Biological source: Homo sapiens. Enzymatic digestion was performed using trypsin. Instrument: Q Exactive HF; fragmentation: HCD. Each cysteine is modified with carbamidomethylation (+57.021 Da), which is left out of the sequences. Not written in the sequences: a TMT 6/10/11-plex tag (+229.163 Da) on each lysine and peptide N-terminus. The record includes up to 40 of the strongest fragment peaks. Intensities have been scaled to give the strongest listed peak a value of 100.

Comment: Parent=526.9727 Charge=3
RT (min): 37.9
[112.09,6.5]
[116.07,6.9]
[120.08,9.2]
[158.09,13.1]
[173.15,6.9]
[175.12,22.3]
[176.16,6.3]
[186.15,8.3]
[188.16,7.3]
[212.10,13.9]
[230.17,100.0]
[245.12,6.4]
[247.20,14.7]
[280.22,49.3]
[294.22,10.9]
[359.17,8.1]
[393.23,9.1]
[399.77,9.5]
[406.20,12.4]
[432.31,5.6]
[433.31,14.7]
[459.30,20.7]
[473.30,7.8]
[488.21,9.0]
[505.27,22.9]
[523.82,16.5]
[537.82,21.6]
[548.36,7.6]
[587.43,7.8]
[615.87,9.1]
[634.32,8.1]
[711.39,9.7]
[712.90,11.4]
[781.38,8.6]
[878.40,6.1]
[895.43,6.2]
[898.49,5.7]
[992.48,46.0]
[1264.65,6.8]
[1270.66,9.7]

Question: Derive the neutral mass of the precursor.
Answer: 1577.896 Da, from (m/z − 1.00728) × 3.

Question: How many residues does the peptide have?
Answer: 10 residues in total.

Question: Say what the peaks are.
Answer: y1 at 175.12; y4 at 406.20; y5 at 505.27; y6 at 634.32; y7 at 781.38; y8 at 895.43; y9 at 992.48; b1 at 587.43; b1 2+ at 294.22; b3 2+ at 399.77; b4 2+ at 473.30; b5 2+ at 537.82; b7 2+ at 615.87; y1-NH3 at 158.09; y2-NH3 at 245.12; y8-NH3 at 878.40; internal PNF at 359.17; internal PNFE at 488.21; imm. R-NH3 at 112.09; imm. F at 120.08; whole tag at 230.17

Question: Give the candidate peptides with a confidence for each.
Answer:
1. KPNFEVGSSR - 99%

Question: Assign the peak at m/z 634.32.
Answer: The ion y6 gives the peak at m/z 634.32; it corresponds to the last 6 residues (EVGSSR), charge 1+.

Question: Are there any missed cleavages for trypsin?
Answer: Zero.